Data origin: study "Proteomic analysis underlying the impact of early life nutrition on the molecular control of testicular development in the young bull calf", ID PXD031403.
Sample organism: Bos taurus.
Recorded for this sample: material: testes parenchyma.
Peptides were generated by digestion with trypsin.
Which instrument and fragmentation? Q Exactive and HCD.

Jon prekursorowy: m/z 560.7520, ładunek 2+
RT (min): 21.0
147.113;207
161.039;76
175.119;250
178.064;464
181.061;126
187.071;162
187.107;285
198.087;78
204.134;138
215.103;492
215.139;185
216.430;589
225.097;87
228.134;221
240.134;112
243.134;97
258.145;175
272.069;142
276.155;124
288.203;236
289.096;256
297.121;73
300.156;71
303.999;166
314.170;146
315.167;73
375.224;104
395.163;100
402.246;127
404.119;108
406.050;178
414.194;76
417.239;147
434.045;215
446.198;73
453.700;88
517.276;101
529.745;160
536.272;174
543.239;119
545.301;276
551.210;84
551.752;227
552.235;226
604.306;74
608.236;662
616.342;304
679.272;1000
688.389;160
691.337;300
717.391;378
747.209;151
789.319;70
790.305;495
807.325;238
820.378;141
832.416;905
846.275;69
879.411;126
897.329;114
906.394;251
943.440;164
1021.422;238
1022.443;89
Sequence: C(cam)QDTAQELR (90%)
PTMs: carbamidomethylation on C1 | Chemical formula: C43H73N15O18S | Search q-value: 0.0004 | Species: Bos taurus
Peak labels:
m/z 175.119: y1
m/z 272.069: b2-NH3
m/z 288.203: y2
m/z 289.096: b2
m/z 300.156: y5-NH3^2
m/z 404.119: b3
m/z 417.239: y3
m/z 545.301: y4
m/z 551.752: p-H2O^2
m/z 552.235: p-NH3^2
m/z 616.342: y5
m/z 717.391: y6
m/z 832.416: y7
m/z 943.440: y8-NH3